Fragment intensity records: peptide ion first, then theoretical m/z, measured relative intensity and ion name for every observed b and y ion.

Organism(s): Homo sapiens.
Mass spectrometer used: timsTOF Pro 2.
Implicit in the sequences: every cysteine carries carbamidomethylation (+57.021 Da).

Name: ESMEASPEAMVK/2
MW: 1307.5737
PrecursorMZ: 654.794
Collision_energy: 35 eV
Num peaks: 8
448.259 28 y4
477.165 51 b4
577.301 72 y5
674.354 87 y6
761.386 93 y7
832.423 72 y8
961.466 62 y9
1092.506 100 y10

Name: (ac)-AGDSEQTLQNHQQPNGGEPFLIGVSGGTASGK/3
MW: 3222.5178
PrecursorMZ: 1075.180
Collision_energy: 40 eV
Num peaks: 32
463.251 44 y5
502.178 66 b5
520.273 43 y6
577.294 8 y7
630.237 55 b6
645.856 63 y14^2+
664.326 36 y8
676.297 28 b12^2+
731.284 100 b7
740.327 38 b13^2+
763.394 50 y9
767.399 34 y17^2+
820.416 44 y10
824.420 26 y18^2+
844.368 7 b8
845.874 48 b15^2+
872.947 60 y19^2+
933.500 27 y11
967.417 78 b18^2+
1046.584 41 y12
1069.535 55 y22^2+
1086.470 30 b10
1089.478 22 b20^2+
1126.556 44 y23^2+
1146.020 58 b21^2+
1190.586 35 y24^2+
1202.562 30 b22^2+
1223.529 16 b11
1280.607 43 b24^2+
1290.705 48 y14
1297.651 33 y26^2+
1479.646 20 b13

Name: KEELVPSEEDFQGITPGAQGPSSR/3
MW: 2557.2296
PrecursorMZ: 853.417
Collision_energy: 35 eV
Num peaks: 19
387.187 35 b3
428.717 62 y9^2+
479.241 59 y10^2+
503.257 21 y5
599.340 100 b5
631.316 76 y6
652.306 52 b11^2+
702.353 83 y7
716.336 91 b12^2+
744.846 38 b13^2+
759.374 17 y8
851.912 45 b15^2+
856.427 63 y9
912.467 19 b8
957.475 31 y10
1041.510 31 b9
1070.559 16 y11
1127.580 33 y12
1303.605 55 b11

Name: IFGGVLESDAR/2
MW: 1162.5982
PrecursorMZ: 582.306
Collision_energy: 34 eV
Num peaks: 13
246.156 23 y2
261.160 4 b2
318.181 40 b3
361.183 31 y3
375.203 22 b4
448.215 23 y4
474.271 19 b5
577.258 28 y5
690.342 26 y6
789.410 19 y7
846.432 23 y8
903.453 100 y9
1050.521 14 y10

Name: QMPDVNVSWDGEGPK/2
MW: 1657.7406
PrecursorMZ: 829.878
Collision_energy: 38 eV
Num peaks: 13
301.187 41 y3
472.186 20 b4
487.251 66 y5
602.278 100 y6
784.366 51 b7
788.357 38 y7
875.389 88 y8
974.458 66 y9
1088.501 41 y10
1187.569 39 y11
1302.596 18 y12
1358.568 38 b12
1399.649 8 y13

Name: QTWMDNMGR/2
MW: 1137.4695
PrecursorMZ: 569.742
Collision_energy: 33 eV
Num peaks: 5
477.224 79 y4
592.251 69 y5
723.291 100 y6
909.371 34 y7
1010.418 17 y8

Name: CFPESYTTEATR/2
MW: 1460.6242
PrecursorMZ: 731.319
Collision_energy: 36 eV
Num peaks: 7
308.106 81 b2
534.202 71 b4
577.294 70 y5
841.405 100 y7
928.437 78 y8
1057.480 52 y9
1154.532 44 y10

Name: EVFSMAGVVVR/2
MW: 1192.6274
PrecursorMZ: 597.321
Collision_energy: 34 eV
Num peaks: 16
229.118 12 b2
274.187 8 y2
373.256 10 y3
376.187 5 b3
463.219 7 b4
472.324 4 y4
529.346 47 y5
594.259 4 b5
600.383 77 y6
665.296 6 b6
722.318 4 b7
731.423 39 y7
818.455 100 y8
821.386 5 b8
965.524 54 y9
1064.592 2 y10